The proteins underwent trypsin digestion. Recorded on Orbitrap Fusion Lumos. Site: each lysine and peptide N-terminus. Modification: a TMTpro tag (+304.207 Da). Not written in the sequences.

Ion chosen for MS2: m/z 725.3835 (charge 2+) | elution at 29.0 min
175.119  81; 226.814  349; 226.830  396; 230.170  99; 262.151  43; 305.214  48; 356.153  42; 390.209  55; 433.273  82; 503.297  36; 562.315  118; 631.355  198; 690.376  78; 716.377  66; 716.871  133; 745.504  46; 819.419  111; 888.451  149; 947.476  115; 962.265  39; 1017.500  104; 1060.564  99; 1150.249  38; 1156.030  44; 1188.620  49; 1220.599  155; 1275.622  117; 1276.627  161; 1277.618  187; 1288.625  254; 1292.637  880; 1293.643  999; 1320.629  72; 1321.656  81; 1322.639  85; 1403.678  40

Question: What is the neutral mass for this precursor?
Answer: The expression (m/z − 1.00728) × 2 evaluates to 1448.752 Da.

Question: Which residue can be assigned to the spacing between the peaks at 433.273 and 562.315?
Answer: Observed 129.042, residue mass 129.043, matched to glutamate (E).

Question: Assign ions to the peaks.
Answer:
175.119	y1
262.151	y2
305.214	intact tag
390.209	y3
433.273	b1
503.297	y4
562.315	b2
631.355	y5
690.376	b3
716.377	precursor-H2O(2+)
716.871	precursor-NH3(2+)
819.419	b4
888.451	y7
947.476	b5
1017.500	y8
1060.564	b6
1188.620	b7

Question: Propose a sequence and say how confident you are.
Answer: QEQEQLQSR (99%)